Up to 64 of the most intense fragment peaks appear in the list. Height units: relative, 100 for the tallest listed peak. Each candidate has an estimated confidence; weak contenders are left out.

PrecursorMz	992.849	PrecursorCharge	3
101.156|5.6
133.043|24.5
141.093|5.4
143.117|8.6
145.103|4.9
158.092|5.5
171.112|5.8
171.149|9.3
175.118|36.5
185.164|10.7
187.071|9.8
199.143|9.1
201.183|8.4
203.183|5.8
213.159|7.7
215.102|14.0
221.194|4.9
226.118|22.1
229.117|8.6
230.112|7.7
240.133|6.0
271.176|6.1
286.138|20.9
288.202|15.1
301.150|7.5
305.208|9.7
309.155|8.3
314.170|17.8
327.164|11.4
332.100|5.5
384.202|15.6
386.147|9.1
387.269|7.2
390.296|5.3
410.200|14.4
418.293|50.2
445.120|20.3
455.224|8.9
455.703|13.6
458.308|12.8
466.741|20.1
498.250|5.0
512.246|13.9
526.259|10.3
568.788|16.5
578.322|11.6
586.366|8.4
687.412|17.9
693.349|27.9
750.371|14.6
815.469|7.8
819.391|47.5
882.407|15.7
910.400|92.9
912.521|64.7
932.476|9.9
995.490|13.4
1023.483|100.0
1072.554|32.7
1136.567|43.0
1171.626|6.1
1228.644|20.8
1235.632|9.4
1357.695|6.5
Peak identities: 175.12 y1 | 288.20 y2 | 387.27 y3 | 458.31 y4 | 586.37 y5 | 687.41 y6 | 815.47 y7 | 912.52 y8 | 1072.55 y9 | 1171.63 y10 | 1228.64 y11 | 1357.70 y12 | 418.29 b1 | 578.32 b2 | 693.35 b3 | 750.37 b4 | 910.40 b5 | 1023.48 b6 | 1136.57 b7 | 1235.63 b8 | 158.09 y1-NH3 | 271.18 y2-NH3 | 390.30 a1 | 882.41 a5 | 995.49 a6 | 143.12 int AV-CO | 171.11 int AV | 171.15 int VV-CO | 185.16 int IV-CO | 187.07 int DA | 199.14 int VV | 213.16 int IV | 215.10 int VD | 226.12 int PQ | 229.12 int VE | 230.11 int QT | 286.14 int VDA | 301.15 int TQA | 309.16 int PQT-H2O | 314.17 int VVD | 327.16 int PQT | 386.15 int C(cam)PQ | 455.22 int PQTQ | 526.26 int PQTQA | 133.04 C(cam) immonium | 305.21 whole tag
Plausible peptides:
  (itraq8)-IC(cam)DGC(cam)IIVVDAVEGVC(cam)PQTQAVLR 99%
Molecular formula: C119[13C]7H214N35[15N]O40S3 | Monoisotopic mass: 2975.5185 Da | Backbone bonds with an ion: 20 of 23 | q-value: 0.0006

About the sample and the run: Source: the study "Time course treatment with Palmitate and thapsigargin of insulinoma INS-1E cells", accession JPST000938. The origin of the sample is Rattus rattus. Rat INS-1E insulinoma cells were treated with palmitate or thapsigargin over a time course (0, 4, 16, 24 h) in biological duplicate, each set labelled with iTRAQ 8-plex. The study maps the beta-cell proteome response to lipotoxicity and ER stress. Sample conditions: material: INS-1E insulinoma cells; strain: INS-1E. Proteins were proteolysed with trypsin. Instrument and fragmentation method: LTQ Orbitrap Velos, HCD.